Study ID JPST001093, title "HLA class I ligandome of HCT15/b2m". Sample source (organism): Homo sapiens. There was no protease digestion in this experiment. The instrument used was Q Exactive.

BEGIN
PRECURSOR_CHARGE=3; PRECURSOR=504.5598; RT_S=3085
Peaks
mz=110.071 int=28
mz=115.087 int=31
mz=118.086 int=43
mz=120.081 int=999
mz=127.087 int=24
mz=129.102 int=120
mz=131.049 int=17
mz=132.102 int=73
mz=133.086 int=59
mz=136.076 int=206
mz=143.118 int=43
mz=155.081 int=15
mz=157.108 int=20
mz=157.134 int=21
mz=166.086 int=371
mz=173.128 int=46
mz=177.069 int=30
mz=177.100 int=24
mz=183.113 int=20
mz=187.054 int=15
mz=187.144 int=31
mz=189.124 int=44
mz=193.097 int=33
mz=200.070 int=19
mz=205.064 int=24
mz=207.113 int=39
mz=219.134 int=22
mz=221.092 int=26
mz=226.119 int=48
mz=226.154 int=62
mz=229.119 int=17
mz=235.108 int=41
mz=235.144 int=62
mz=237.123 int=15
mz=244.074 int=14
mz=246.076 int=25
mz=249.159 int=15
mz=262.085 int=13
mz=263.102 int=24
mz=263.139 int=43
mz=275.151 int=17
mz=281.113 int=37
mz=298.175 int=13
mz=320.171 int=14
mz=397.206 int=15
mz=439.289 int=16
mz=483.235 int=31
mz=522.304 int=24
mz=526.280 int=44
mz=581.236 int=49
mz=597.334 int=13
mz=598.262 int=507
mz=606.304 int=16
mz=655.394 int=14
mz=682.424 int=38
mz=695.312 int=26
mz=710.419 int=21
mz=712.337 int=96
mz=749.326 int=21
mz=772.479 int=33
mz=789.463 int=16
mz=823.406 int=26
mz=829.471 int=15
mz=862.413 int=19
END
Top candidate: RYYDPKTCGFDF
Estimated probability: 99%
Chemical formula: C70H94N16O20S | Monoisotopic mass: 1510.6551 Da | Mass error: +1.6 ppm | From protein: Aspartate aminotransferase, mitochondrial (GOT2, P00505) | Location: 180-191 | Precursor neutral mass: 1510.658 Da
Labelled peaks:
imm F	120.081
imm Y	136.076
y1	166.086
TC-CO internal	177.069
TC-H2O internal	187.054
TC internal	205.064
PK internal	226.154
TCG-H2O internal	244.074
TCG internal	262.085
y2-H2O	263.102
y2	281.113
b2	320.171
b3	483.235
b4-NH3	581.236
b4	598.262
b5	695.312
b6	823.406